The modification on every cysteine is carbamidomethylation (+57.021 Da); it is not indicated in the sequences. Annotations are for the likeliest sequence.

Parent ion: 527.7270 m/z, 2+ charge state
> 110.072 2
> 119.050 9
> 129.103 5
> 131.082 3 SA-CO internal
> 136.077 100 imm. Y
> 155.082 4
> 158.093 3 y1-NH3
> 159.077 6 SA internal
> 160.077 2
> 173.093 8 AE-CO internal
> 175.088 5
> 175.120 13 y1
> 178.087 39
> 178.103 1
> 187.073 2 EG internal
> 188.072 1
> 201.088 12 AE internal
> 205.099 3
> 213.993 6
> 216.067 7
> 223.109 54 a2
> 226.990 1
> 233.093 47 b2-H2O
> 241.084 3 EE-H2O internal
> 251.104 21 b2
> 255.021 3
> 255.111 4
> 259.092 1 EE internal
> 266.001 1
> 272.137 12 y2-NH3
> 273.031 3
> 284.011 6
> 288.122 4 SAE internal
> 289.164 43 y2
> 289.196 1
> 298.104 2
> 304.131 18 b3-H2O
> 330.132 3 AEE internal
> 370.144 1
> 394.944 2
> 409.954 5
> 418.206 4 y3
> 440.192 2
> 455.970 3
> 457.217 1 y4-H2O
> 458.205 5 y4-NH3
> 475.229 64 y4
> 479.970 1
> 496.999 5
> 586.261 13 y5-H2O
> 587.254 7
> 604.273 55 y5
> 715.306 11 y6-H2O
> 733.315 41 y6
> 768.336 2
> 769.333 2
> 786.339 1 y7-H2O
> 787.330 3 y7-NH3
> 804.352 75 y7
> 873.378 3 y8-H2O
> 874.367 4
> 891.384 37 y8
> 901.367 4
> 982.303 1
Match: YSAEEGENR
Estimated probability: 0.99
Not ruled out: none in contention
Matched intensity: 82%; Cleavages seen: 8 of 8; Protein: Heterogeneous nuclear ribonucleoprotein L-like (HNRNPLL, Q8WVV9); Location: 34-42; Neutral mass: 1053.439 Da; Order not fixed by the main ion series: none

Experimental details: The origin of the sample is Homo sapiens. The spectra were recorded with HCD fragmentation.